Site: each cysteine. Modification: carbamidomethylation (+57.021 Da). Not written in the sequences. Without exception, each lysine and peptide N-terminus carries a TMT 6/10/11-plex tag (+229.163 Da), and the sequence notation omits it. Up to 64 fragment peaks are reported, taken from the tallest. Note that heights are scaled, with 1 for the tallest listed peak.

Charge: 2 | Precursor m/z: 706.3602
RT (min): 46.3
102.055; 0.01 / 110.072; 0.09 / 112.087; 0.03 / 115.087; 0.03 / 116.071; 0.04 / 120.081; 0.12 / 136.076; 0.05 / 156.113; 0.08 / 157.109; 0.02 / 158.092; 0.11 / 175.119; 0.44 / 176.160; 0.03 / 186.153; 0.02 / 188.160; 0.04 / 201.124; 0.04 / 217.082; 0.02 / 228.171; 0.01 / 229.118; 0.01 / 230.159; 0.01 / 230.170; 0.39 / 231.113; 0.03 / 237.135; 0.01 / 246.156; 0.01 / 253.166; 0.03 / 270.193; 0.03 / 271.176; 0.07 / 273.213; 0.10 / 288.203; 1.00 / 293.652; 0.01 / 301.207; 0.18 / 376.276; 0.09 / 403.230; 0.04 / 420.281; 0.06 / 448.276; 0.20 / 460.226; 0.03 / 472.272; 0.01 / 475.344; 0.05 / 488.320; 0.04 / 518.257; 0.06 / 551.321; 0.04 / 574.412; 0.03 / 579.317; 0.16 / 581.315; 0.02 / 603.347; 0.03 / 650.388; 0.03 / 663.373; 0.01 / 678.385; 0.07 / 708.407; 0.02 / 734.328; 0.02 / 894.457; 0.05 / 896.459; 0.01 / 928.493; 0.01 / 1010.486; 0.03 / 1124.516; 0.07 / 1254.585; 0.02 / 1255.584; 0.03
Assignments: {"175.119": "y1", "288.203": "y2", "403.230": "y3", "518.257": "y4", "734.328": "y6", "301.207": "b1", "448.276": "b2", "579.317": "b3", "678.385": "b4", "894.457": "b6", "1124.516": "b8", "157.109": "y1-H2O", "158.092": "y1-NH3", "270.193": "y2-H2O", "271.176": "y2-NH3", "273.213": "a1", "420.281": "a2", "551.321": "a3", "650.388": "a4", "201.124": "internal VT", "217.082": "internal TD", "229.118": "internal DI", "112.087": "imm R-NH3", "120.081": "imm F", "230.170": "tag ion"}
Sequence: AFMVTDDDIR
Confidence: 0.99
Next best: n/a
Mass error: +3.0 ppm
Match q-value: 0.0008

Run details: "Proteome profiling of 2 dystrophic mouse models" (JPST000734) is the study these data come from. The sample was sourced from Mus musculus. Sample details: strain: C57BL/6 background; material: tibialis anterior muscle; health: mixed: healthy and Duchenne muscular dystrophy models; multiplexed genotypes: wild type, mdx, mdx52 (3 mice each); fraction: IEF fraction 13. Digested with trypsin. Setup: Q Exactive, HCD.